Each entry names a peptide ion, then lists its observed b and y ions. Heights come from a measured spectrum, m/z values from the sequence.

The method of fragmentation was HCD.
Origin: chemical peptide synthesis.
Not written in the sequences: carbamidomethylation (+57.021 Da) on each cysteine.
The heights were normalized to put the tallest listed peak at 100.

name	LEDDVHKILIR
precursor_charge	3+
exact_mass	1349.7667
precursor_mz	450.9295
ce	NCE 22
1063.578 / 1% (b9); 837.410 / 1% (b7); 779.525 / 1% (y6); 709.315 / 1% (b6);
642.466 / 4% (y5); 619.349 / 83% (y10 2+); 572.256 / 1% (b5); 554.827 / 100% (y9 2+);
532.293 / 1% (b9 2+); 514.371 / 5% (y4); 497.314 / 4% (y8 2+); 475.751 / 1% (b8 2+);
473.188 / 2% (b4); 439.800 / 11% (y7 2+); 419.209 / 1% (b7 2+); 401.287 / 3% (y3);
390.266 / 5% (y6 2+); 358.161 / 1% (b3); 355.161 / 1% (b6 2+); 321.737 / 2% (y5 2+);
288.203 / 1% (y2); 243.134 / 19% (b2); 175.119 / 2% (y1)
$$$$

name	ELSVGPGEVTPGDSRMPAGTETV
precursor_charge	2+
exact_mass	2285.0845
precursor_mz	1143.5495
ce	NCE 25
1857.865 / 13% (y19); 1800.843 / 10% (y18); 1780.853 / 2% (b18); 1703.791 / 3% (y17);
1646.769 / 4% (y16); 1612.764 / 6% (b16); 1517.726 / 18% (y15); 1481.723 / 2% (b15);
1418.658 / 47% (y14); 1325.622 / 1% (b14); 1317.610 / 100% (y13); 1238.590 / 1% (b13);
1220.558 / 5% (y12); 1163.536 / 3% (y11); 1085.010 / 3% (b22 2+); 1079.028 / 1% (y22 2+);
1048.509 / 24% (y10); 1034.486 / 3% (b21 2+); 1022.486 / 9% (y21 2+); 978.970 / 11% (y20 2+);
969.965 / 4% (b20 2+); 969.489 / 11% (b10); 961.477 / 4% (y9); 929.436 / 47% (y19 2+);
919.441 / 1% (b19 2+); 900.925 / 33% (y18 2+); 890.930 / 1% (b18 2+); 868.441 / 8% (b9);
852.399 / 1% (y17 2+); 805.376 / 4% (y8); 769.373 / 7% (b8); 741.365 / 1% (b15 2+);
709.833 / 1% (y14 2+); 674.336 / 18% (y7); 659.309 / 1% (y13 2+); 640.330 / 6% (b7);
577.283 / 1% (y6); 506.246 / 2% (y5); 486.256 / 4% (b5); 429.234 / 2% (b4);
348.177 / 1% (y3); 330.166 / 7% (b3); 243.134 / 5% (b2); 219.134 / 2% (y2);
118.086 / 1% (y1)
$$$$

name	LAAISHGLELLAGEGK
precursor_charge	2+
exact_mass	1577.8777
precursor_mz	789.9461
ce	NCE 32
1432.779 / 4% (b15); 1394.764 / 6% (y14); 1375.758 / 22% (b14); 1323.727 / 12% (y13);
1246.715 / 10% (b13); 1210.643 / 87% (y12); 1189.694 / 21% (b12); 1123.611 / 53% (y11);
1118.657 / 27% (b11); 1005.573 / 51% (b10); 986.552 / 88% (y10); 929.530 / 18% (y9);
892.489 / 41% (b9); 816.446 / 18% (y8); 763.446 / 16% (b8); 733.404 / 31% (y15 2+);
697.886 / 45% (y14 2+); 687.404 / 24% (y7); 662.367 / 30% (y13 2+); 650.362 / 17% (b7);
605.825 / 52% (y12 2+); 593.341 / 23% (b6); 574.320 / 21% (y6); 562.309 / 57% (y11 2+);
503.290 / 5% (b10 2+); 461.235 / 56% (y5); 456.282 / 9% (b5); 446.748 / 4% (b9 2+);
390.198 / 55% (y4); 369.250 / 8% (b4); 333.177 / 9% (y3); 256.166 / 100% (b3);
204.134 / 80% (y2); 185.128 / 63% (b2); 147.113 / 25% (y1)
$$$$

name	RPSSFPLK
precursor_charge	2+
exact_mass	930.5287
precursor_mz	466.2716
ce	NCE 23
785.430 / 100% (b7); 775.435 / 13% (y7); 575.294 / 90% (b5); 428.225 / 8% (b4);
357.250 / 33% (y3); 336.677 / 60% (b6 2+); 288.150 / 8% (b5 2+); 260.197 / 5% (y2);
147.113 / 93% (y1)
$$$$

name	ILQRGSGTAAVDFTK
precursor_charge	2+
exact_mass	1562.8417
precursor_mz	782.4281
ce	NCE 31
1417.743 / 17% (b14); 1337.681 / 2% (y13); 1316.696 / 25% (b13); 1169.627 / 100% (b12);
1054.600 / 30% (b11); 1053.521 / 7% (y11); 996.500 / 2% (y10); 955.532 / 35% (b10);
909.468 / 3% (y9); 884.495 / 16% (b9); 852.446 / 1% (y8); 813.458 / 7% (b8);
725.886 / 5% (y14 2+); 712.410 / 3% (b7); 709.375 / 7% (b14 2+); 680.361 / 8% (y6);
669.344 / 4% (y13 2+); 658.852 / 1% (b13 2+); 655.389 / 3% (b6); 609.324 / 12% (y5);
585.317 / 26% (b12 2+); 568.357 / 1% (b5); 527.804 / 6% (b11 2+); 511.335 / 9% (b4);
510.256 / 35% (y4); 478.270 / 17% (b10 2+); 442.751 / 10% (b9 2+); 407.233 / 3% (b8 2+);
395.229 / 46% (y3); 248.160 / 54% (y2); 227.175 / 6% (b2); 147.113 / 32% (y1)
$$$$

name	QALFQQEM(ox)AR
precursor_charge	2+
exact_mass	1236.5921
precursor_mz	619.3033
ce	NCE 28
1109.541 / 8% (y9); 1038.504 / 58% (y8); 925.420 / 95% (y7); 778.351 / 100% (y6);
650.293 / 87% (y5); 588.314 / 3% (b5); 555.274 / 2% (y9 2+); 522.234 / 39% (y4);
519.755 / 13% (y8 2+); 463.213 / 39% (y7 2+); 460.255 / 12% (b4); 393.191 / 14% (y3);
389.679 / 14% (y6 2+); 313.187 / 63% (b3); 246.156 / 11% (y2); 200.103 / 47% (b2);
175.119 / 11% (y1)
$$$$

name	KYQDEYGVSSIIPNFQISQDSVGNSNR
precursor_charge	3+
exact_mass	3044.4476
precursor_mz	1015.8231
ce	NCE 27
1775.867 / 2% (y16); 1662.783 / 44% (y15); 1594.775 / 2% (b14); 1565.730 / 3% (y14);
1451.687 / 5% (y13); 1383.679 / 72% (b12); 1304.619 / 12% (y12); 1270.595 / 33% (b11);
1176.560 / 19% (y11); 1157.511 / 11% (b10); 1070.479 / 6% (b9); 1063.476 / 57% (y10);
991.997 / 3% (b17 2+); 988.495 / 1% (y18 2+); 983.447 / 19% (b8); 976.444 / 11% (y9);
935.455 / 5% (b16 2+); 888.437 / 16% (y16 2+); 884.378 / 7% (b7); 871.425 / 5% (b15 2+);
848.386 / 20% (y8); 831.895 / 100% (y15 2+); 827.357 / 6% (b6); 733.359 / 17% (y7);
726.347 / 2% (y13 2+); 692.343 / 3% (b12 2+); 664.294 / 4% (b5); 646.327 / 7% (y6);
635.801 / 2% (b11 2+); 547.258 / 33% (y5); 535.743 / 3% (b9 2+); 535.251 / 3% (b4);
492.227 / 11% (b8 2+); 490.237 / 6% (y4); 442.693 / 1% (b7 2+); 420.224 / 2% (b3);
376.194 / 13% (y3); 289.162 / 4% (y2); 175.119 / 4% (y1)
$$$$

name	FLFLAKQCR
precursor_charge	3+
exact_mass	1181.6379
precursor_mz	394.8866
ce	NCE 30
922.493 / 3% (y7); 775.424 / 27% (y6); 662.340 / 100% (y5); 591.303 / 36% (y4);
518.292 / 11% (y8 2+); 463.208 / 34% (y3); 461.750 / 47% (y7 2+); 388.216 / 32% (y6 2+);
335.150 / 8% (y2); 331.674 / 27% (y5 2+); 296.155 / 15% (y4 2+); 261.160 / 42% (b2);
175.119 / 6% (y1)
$$$$

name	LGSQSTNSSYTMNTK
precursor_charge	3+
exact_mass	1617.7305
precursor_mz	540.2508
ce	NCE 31
931.419 / 18% (y8); 844.387 / 48% (y7); 757.355 / 82% (y6); 688.326 / 19% (b7);
594.292 / 100% (y5); 493.244 / 40% (y4); 473.235 / 14% (b5); 386.203 / 26% (b4);
379.181 / 28% (y6 2+); 362.203 / 28% (y3); 258.145 / 13% (b3); 248.160 / 18% (y2);
171.113 / 49% (b2); 147.113 / 30% (y1)
$$$$

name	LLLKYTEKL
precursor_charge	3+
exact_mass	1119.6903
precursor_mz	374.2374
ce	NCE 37
894.529 / 4% (y7); 781.445 / 22% (y6); 653.350 / 33% (y5); 490.287 / 34% (y4);
391.226 / 9% (y6 2+); 389.239 / 22% (y3); 260.197 / 100% (y2); 227.175 / 18% (b2);
132.102 / 23% (y1)
$$$$